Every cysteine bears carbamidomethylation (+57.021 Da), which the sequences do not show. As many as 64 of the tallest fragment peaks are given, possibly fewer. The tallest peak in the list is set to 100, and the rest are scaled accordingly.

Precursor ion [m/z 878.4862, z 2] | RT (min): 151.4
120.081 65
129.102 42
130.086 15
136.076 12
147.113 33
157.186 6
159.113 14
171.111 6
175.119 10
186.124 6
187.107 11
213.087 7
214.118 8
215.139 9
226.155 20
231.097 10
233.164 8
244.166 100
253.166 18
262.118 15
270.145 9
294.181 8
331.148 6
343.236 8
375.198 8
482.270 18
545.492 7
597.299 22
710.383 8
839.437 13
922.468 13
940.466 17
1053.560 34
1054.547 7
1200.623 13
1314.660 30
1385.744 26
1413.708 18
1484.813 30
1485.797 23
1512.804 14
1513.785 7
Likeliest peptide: LRPDDIETLFNVVPK [99%]
Modified residues: none; Monoisotopic mass: 1754.9567 Da; Matched intensity: 75%; Bond coverage: 11 of 14; Protein's organism: Proteus mirabilis; Observed mass: 1754.958 Da
Matched peaks: F immonium = 120.081, y1-H2O+ = 129.102, y1-NH3+ = 130.086, y1+ = 147.113, int. NV-CO = 186.124, int. PD = 213.087, int. NV = 214.118, int. TL = 215.139, y2-H2O+ = 226.155, int. ET = 231.097, y2+ = 244.166, b2-NH3+ = 253.166, int. FN = 262.118, y3+ = 343.236, b4+ = 482.270, b5+ = 597.299, b6+ = 710.383, b7+ = 839.437, b8-H2O+ = 922.468, b8+ = 940.466, b9+ = 1053.560, b10+ = 1200.623, b11+ = 1314.660, a13+ = 1484.813, b13+ = 1512.804

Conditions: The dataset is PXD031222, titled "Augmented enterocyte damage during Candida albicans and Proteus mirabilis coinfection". The study covers Candida albicans and Proteus mirabilis HI4320. Conditions of this sample: strain: HI4320; medium: KBM cell culture medium; treatment: none (unconditioned medium); time: 5 h. Digested with trypsin. Acquisition instrument: Q Exactive HF.